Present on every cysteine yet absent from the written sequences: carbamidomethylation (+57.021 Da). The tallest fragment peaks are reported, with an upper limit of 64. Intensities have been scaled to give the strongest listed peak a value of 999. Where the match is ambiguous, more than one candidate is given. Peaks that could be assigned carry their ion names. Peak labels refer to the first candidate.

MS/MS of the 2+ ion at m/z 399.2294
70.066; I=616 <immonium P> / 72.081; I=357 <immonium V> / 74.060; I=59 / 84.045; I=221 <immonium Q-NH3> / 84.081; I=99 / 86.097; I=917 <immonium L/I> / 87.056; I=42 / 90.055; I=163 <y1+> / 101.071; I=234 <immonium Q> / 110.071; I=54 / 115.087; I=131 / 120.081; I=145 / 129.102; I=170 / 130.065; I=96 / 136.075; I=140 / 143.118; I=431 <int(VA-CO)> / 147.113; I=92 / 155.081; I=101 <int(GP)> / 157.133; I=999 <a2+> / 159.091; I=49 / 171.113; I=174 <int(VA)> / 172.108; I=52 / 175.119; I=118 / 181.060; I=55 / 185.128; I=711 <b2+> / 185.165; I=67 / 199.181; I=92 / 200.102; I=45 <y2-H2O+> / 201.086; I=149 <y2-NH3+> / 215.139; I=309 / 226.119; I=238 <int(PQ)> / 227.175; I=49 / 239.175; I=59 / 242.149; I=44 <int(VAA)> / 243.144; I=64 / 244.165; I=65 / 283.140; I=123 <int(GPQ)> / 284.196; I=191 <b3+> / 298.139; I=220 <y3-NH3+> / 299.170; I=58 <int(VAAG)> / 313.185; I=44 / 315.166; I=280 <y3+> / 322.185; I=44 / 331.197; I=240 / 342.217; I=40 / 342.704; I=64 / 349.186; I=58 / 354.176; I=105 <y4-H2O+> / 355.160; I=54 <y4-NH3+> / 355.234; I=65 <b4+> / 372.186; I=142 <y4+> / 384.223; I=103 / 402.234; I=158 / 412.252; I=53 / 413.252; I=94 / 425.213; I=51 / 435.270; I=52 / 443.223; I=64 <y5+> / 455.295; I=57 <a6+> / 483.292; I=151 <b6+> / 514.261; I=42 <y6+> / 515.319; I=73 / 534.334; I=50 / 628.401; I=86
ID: ALVAAGPQA
P(correct): 0.99
Modifications: none
Mass error: -0.1 ppm
Matched intensity: 68%
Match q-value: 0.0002

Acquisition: Protein digestion was performed with trypsin.